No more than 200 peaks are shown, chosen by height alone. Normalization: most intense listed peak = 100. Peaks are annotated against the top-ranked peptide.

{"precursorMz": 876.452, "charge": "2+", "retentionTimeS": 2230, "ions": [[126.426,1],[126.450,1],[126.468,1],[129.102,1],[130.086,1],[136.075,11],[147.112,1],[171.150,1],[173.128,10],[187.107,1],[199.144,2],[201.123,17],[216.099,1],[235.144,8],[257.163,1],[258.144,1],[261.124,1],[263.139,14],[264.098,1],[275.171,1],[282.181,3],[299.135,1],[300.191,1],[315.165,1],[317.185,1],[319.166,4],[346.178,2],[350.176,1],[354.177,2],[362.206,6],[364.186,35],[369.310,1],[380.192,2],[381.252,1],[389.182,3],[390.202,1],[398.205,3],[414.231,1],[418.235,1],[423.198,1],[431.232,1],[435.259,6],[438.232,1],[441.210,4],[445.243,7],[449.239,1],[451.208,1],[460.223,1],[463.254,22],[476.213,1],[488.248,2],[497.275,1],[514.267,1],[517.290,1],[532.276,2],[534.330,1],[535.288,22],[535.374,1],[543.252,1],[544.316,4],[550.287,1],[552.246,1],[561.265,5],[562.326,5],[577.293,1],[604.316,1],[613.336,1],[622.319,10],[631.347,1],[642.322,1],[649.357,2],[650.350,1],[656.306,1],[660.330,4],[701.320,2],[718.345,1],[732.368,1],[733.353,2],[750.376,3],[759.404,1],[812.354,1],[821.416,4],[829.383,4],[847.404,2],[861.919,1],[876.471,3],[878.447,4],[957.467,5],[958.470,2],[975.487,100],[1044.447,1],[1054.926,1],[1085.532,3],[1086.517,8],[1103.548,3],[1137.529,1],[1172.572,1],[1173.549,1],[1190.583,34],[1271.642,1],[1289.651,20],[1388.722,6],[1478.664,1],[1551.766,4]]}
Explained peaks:
mz,ion
147.112,y1
275.171,y2
438.232,y3
535.288,y4
622.319,y5
750.376,y6
821.416,y7
878.447,y8
975.487,y9
488.248,y9(2+)
1103.548,y10
1190.583,y11
1289.651,y12
1388.722,y13
1551.766,y14
201.123,b2
364.186,b3
463.254,b4
562.326,b5
649.357,b6
129.102,y1-H2O
130.086,y1-NH3
257.163,y2-H2O
258.144,y2-NH3
604.316,y5-H2O
732.368,y6-H2O
733.353,y6-NH3
957.467,y9-H2O
1085.532,y10-H2O
1086.517,y10-NH3
1172.572,y11-H2O
1173.549,y11-NH3
1271.642,y12-H2O
346.178,b3-H2O
445.243,b4-H2O
544.316,b5-H2O
631.347,b6-H2O
759.404,b7-H2O
173.128,a2
435.259,a4
534.330,a5
171.150,internal VV-CO
187.107,internal VS
199.144,internal VV
216.099,internal SQ
235.144,internal VY-CO
261.124,internal PY
263.139,internal VY
315.165,internal VSQ
354.177,internal QPGA
362.206,internal VYV
389.182,internal PYQ
441.210,internal PGAQS
449.239,internal YVVS
476.213,internal QSPY
136.075,imm(Y)
958.470,y9-H2O+i
Possible peptides:
* TVYVVSQPGAQSPYQK 0.99
Elemental formula: C79H122N20O25 | Share of listed intensity explained: 87% | Protein match: NADH-cytochrome b5 reductase (SMACR_03076, A0A8S8ZR34) | Location: 249-264 | Protein's organism: Sordaria macrospora | Order not fixed by the main ion series: T1-V2

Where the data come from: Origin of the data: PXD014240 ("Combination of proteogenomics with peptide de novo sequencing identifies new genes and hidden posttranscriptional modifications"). The biological source of the sample is Sordaria macrospora. Conditions of this sample: strain: R19027 (wild type); genotype: wild type; genome: PRJNA391581; material: mycelium; time: 7 days; medium: BMM liquid medium; method: trypsin digestion, pH 8. The peptides come from proteins digested with trypsin.